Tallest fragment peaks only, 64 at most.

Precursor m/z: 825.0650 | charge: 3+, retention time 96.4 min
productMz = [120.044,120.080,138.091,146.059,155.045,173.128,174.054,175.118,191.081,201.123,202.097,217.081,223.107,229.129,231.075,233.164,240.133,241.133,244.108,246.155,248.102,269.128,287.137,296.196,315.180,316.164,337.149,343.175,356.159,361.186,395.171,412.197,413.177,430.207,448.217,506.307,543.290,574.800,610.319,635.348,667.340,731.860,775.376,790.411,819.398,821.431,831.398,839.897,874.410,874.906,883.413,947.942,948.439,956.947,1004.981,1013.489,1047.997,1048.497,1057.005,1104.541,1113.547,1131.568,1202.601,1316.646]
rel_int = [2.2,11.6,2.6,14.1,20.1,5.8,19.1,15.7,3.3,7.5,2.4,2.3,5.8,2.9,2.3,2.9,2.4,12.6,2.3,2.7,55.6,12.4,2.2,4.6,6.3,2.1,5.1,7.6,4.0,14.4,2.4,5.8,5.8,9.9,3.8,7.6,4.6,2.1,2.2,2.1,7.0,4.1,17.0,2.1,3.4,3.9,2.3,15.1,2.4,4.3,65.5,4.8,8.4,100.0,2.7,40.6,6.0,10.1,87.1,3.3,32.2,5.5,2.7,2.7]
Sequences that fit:
#1 GW(kyn)LSLFSESENAGNRWEFLAR - 90%
Molecular formula: C111H161N31O34; Monoisotopic mass: 2472.1822 Da; Mass error: -3.7 ppm; Explained intensity: 80%; Bond coverage: 16 of 20; Source protein: Ammonia monooxygenase subunit B (amoB, A0A060HVN7); Position in protein: 76-96; Protein's organism: Nitrososphaera viennensis; Precursor neutral mass: 2472.173 Da
Annotated peaks: 120.080 -> F immonium; 173.128 -> internal LS-CO; 175.118 -> y_1; 201.123 -> internal LS; 217.081 -> internal SE; 229.129 -> y_2-NH3; 246.155 -> y_2; 248.102 -> b_2; 343.175 -> b_3-H2O; 361.186 -> b_3; 430.207 -> b_4-H2O; 448.217 -> b_4; 506.307 -> y_4; 543.290 -> b_5-H2O; 574.800 -> y_9²⁺; 610.319 -> y_10²⁺; 635.348 -> y_5; 667.340 -> y_11²⁺; 731.860 -> y_12²⁺; 775.376 -> y_13²⁺; 821.431 -> y_6; 839.897 -> y_14²⁺; 874.410 -> y_15-H2O²⁺; 874.906 -> y_15-NH3²⁺; 883.413 -> y_15²⁺; 947.942 -> y_16-H2O²⁺; 948.439 -> y_16-NH3²⁺; 956.947 -> y_16²⁺; 1004.981 -> y_17-NH3²⁺; 1013.489 -> y_17²⁺; 1047.997 -> y_18-H2O²⁺; 1048.497 -> y_18-NH3²⁺; 1057.005 -> y_18²⁺; 1104.541 -> y_19-H2O²⁺; 1113.547 -> y_19²⁺; 1131.568 -> y_9-NH3; 1202.601 -> y_10-NH3; 1316.646 -> y_11-NH3

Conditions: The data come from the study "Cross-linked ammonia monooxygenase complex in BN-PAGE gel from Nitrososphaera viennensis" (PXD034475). This sample is of Nitrososphaera viennensis EN76 origin. Membranes from ultracentrifugation, DDM extraction, BN-PAGE; AMO band cut and cross-linked in-gel with DSSO, trypsin digestion; nano-LC (UltiMate 3000 RSLC) on Q Exactive HF-X, with or without FAIMS at CV -40/-55/-70 V. Experimental condition: strain: EN76; material: membrane protein complex (ammonia monooxygenase band); treatment: DSSO cross-linking; medium: freshwater medium with ammonium chloride and pyruvate, continuous culture; extract: DDM membrane extract, BN-PAGE band 7. Protease for the digest: trypsin. Fragment ions were generated by HCD.